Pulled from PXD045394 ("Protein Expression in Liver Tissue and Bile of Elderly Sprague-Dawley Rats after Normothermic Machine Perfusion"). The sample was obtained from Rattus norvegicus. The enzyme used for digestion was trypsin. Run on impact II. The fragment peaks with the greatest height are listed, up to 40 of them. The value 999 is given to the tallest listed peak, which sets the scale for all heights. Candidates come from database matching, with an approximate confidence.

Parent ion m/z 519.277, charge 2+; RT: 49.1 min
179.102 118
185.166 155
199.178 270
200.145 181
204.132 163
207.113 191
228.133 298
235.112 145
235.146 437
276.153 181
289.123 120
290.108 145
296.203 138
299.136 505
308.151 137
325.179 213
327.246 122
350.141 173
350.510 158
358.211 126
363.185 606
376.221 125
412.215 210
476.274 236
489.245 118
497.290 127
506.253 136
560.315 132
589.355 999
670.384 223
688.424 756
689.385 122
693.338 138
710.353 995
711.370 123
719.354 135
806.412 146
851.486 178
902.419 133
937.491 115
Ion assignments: 276.15 (y2+), 350.14 (b3+), 363.19 (y3+), 376.22 (internal-YVL), 476.27 (y4+), 589.36 (y5+), 688.42 (y6+), 851.49 (y7+)
Best match: DAYVLLSEK
How sure: secure
Molecular formula: C47H76N10O16
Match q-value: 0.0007
Peptide ends: one end was not made by the enzyme
Order taken from the database: D1-A2, E8-K9